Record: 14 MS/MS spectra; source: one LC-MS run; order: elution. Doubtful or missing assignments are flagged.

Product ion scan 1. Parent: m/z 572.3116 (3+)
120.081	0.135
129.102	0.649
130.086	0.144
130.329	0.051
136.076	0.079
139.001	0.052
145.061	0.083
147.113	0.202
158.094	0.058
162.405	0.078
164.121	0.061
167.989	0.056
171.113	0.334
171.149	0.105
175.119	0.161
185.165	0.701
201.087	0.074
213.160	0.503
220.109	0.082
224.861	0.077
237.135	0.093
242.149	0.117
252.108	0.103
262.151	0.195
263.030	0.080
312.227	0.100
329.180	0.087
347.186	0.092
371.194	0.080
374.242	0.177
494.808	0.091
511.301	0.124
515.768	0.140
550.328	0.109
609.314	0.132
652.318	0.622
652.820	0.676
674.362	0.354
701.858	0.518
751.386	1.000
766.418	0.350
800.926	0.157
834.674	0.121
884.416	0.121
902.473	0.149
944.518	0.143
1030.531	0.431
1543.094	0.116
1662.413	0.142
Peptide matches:
#1 IVVVSAGVRQQEGESR selected as M+1 0.90
Monoisotopic mass: 1712.9169 Da
Peak identities: 751.386: y14^2+; 185.165: a2; 652.820: y12^2+ isotope; 652.318: y12^2+; 701.858: y13^2+; 213.160: b2; 262.151: y2; 175.119: y1; 800.926: y15^2+; 312.227: b3; 158.094: y1-NH3

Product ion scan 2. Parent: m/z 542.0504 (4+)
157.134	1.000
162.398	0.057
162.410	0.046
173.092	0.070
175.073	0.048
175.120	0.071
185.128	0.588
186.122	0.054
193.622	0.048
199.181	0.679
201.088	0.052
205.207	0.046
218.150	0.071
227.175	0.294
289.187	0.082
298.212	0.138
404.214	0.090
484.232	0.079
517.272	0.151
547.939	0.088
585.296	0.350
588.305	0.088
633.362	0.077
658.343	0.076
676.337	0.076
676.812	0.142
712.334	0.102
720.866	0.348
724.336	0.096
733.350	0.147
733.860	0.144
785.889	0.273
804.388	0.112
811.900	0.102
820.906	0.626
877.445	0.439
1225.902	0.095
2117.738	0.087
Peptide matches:
#1 AILILAEGKRDENTHVDAAK selected as M+1 0.90
Monoisotopic mass: 2163.1648 Da
Peak identities: 157.134: a2; 199.181: int. IL-CO; 820.906: y15^2+; 185.128: b2; 877.445: y16^2+; 585.296: y16^3+; 720.866: y13^2+; 227.175: int. IL; 298.212: b3; 811.900: y15-H2O^2+; 404.214: y4; 289.187: y3; 484.232: y9-NH3^2+; 218.150: y2; 173.092: int. AE-CO; 186.122: int. GK; 201.088: int. AE

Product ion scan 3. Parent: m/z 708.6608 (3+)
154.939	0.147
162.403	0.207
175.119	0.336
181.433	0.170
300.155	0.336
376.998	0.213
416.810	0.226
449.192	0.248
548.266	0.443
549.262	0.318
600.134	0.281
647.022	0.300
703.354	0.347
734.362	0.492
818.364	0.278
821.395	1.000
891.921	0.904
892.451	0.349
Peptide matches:
#1 ADLVSSHSSTTDTSSVVNC(+57.02)R selected as M+1 0.90
Monoisotopic mass: 2121.9597 Da
Peak identities: 821.395: y7; 734.362: y6; 548.266: y4; 300.155: b3; 175.119: y1; 449.192: y3

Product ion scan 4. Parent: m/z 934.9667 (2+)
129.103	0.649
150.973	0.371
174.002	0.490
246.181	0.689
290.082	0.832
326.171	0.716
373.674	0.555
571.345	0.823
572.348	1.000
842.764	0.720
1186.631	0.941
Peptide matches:
#1 YTC(+57.02)EKPGGQYIPVEVK selected as M+1 0.60
#2 other 0.40
Peak identities: 572.348: y5 isotope; 1186.631: y11; 571.345: y5; 326.171: int. PVE; 246.181: y2; 129.103: y1-H2O

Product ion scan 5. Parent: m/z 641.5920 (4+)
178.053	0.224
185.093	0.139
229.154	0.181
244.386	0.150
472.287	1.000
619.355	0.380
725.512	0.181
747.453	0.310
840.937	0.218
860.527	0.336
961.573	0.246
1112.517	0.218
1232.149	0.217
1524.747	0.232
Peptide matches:
#1 TSIKHNTVDPTYNETLKFPISR selected as M+2 0.90
Monoisotopic mass: 2560.3286 Da
Peak identities: 472.287: y4; 619.355: y5; 860.527: y7; 747.453: y6; 961.573: y8; 840.937: y14^2+

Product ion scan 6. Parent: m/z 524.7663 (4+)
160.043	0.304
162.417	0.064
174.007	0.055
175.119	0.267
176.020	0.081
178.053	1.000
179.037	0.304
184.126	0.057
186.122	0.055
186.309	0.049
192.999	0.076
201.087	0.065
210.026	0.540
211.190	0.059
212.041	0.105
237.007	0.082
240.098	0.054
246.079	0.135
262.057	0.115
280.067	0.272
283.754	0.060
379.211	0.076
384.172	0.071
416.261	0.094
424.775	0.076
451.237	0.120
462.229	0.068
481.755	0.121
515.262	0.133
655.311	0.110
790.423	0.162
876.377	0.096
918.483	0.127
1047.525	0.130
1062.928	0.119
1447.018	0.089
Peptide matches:
#1 LQHPQAEMIEQDMKQLR selected as M+1 0.90
Monoisotopic mass: 2094.0350 Da
Peak identities: 175.119: y1; 790.423: y6; 515.262: y8-H2O^2+; 1047.525: y8; 918.483: y7; 416.261: y3; 379.211: b3

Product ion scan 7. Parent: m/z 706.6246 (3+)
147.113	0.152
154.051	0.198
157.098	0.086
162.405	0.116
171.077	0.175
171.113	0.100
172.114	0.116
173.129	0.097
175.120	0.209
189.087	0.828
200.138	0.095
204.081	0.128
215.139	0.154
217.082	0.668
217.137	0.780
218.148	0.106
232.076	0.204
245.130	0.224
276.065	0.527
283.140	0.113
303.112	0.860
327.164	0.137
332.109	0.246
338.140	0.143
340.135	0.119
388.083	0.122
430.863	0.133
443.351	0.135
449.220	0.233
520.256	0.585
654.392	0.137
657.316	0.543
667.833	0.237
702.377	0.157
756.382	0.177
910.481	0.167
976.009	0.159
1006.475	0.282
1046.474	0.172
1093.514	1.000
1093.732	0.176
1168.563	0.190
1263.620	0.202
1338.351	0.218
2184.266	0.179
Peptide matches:
#1 SEDC(+57.02)MC(+57.02)AAVSSYVHAC(+57.02)AAK selected as M+1 0.99
Monoisotopic mass: 2115.8482 Da
Peak identities: 1093.514: y10; 303.112: int. C(+57.02)AA; 189.087: a2; 217.082: b2; 520.256: y5; 657.316: y6; 276.065: int. DC(+57.02); 1006.475: y9; 332.109: b3; 667.833: y13^2+; 449.220: y4; 232.076: int. C(+57.02)A; 1263.620: y12; 756.382: y7; 147.113: y1; 204.081: int. C(+57.02)A-CO; 218.148: y2; 171.113: int. AV; 200.138: y2-H2O

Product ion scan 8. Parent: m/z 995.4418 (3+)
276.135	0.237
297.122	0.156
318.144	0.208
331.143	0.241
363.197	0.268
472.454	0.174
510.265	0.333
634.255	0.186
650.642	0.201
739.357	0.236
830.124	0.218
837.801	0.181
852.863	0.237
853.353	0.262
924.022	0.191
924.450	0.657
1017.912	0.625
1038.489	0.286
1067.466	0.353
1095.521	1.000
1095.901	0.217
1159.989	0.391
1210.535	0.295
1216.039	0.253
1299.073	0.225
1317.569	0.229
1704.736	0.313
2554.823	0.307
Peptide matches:
#1 LSSTFQGQVC(+57.02)GLC(+57.02)GNYDGNGKNDFTSR selected as M+2 0.90
Monoisotopic mass: 2981.3032 Da
Peak identities: 1095.521: y10; 924.450: y8; 1017.912: y18^2+; 1159.989: y21^2+; 1067.466: y19^2+; 510.265: y4; 1704.736: y15; 1210.535: y11; 1038.489: y9; 363.197: y3; 331.143: int. C(+57.02)GL; 852.863: y15^2+; 276.135: int. FQ

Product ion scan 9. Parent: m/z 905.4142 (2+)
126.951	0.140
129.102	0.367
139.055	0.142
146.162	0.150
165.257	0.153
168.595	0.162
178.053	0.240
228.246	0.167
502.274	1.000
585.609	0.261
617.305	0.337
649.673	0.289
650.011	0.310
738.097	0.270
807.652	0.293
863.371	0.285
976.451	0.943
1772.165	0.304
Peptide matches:
#1 AMGPNYSIIMDN(+0.98)GAAQR 0.90
Monoisotopic mass: 1808.8186 Da
Peak identities: 502.274: y5; 976.451: y9; 617.305: y6; 863.371: y8

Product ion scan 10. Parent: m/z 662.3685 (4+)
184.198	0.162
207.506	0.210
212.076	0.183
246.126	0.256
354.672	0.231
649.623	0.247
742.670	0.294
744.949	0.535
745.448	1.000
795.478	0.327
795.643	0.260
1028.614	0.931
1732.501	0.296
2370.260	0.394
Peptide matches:
#1 VNC(+57.02)ISPGIVDTPLIHSESLRPLVK selected as M+2 0.60
#2 other 0.40
Peak identities: 745.448: y13^2+ isotope; 1028.614: y9; 744.949: y13^2+; 795.478: y14^2+

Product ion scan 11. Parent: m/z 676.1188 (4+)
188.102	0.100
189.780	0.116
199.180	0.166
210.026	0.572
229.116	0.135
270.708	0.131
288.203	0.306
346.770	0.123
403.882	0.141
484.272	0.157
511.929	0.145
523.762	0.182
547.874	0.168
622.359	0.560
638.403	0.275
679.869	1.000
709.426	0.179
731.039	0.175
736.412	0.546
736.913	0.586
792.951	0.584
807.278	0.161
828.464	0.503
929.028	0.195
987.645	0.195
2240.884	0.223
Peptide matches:
#1 TAIKGSGTEEAALIDILASRTNAEIR selected as M+1 0.60
#2 other 0.40
Peak identities: 679.869: y12^2+; 736.913: y13^2+ isotope; 792.951: y14^2+; 622.359: y11^2+; 736.412: y13^2+; 828.464: y15^2+; 288.203: y2; 229.116: int. ID

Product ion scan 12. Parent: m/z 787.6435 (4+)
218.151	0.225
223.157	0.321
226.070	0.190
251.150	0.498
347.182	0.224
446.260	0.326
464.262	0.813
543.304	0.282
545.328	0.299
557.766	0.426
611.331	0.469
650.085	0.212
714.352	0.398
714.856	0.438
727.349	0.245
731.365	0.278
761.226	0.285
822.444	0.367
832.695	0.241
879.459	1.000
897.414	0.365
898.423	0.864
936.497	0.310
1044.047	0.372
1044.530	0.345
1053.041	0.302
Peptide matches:
#1 HLNVFGNDYDTIDGTGVRDYIHVVDLAK selected as M+1 0.90
Monoisotopic mass: 3145.5469 Da
Peak identities: 879.459: y16^2+; 898.423: b8 isotope; 464.262: b4; 251.150: b2; 611.331: b5; 1044.047: y19^2+; 897.414: b8; 446.260: y4; 223.157: a2; 545.328: y5; 218.151: y2; 347.182: b3-H2O

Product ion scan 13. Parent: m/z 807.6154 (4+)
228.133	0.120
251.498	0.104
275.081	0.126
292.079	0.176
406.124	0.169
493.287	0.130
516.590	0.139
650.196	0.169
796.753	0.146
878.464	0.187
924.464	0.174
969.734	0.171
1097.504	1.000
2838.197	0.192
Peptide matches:
#1 MC(+57.02)NLSMMEEVMDARPHTSDLANSLFAQK selected as M+1 0.60
#2 other 0.40
Peak identities: 878.464: y8; 292.079: b2; 406.124: b3

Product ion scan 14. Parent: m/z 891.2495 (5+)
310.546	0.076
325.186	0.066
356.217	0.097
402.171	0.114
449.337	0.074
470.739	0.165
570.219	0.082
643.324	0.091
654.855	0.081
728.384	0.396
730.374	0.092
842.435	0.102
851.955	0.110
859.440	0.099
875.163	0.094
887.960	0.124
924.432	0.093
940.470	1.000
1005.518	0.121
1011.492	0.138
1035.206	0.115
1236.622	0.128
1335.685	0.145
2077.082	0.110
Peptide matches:
#1 KAFAADKAVQELAQEDFVMLNLIHETSDPNLAPDGHYVPR selected as M+2 0.55
#2 other 0.45
Peak identities: 940.470: y8; 728.384: y6; 470.739: y8^2+; 1335.685: y12; 1011.492: y9; 1236.622: y22-NH3^2+; 325.186: int. PNL

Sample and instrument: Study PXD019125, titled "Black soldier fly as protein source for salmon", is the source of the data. The sample material stems from Salmo salar. Skin mucus soluble protein (20 µg in PBS, pH 8 with ammonium bicarbonate) digested with trypsin overnight; nanoLC (Ultimate 3000) coupled to Q Exactive LC-MS/MS; MaxQuant label-free (MaxLFQ) quantification against salmon proteome. Conditions of this sample: material: skin mucus; time: 7 weeks of feeding. Digested with trypsin. Fragmentation: HCD; instrument: Q Exactive.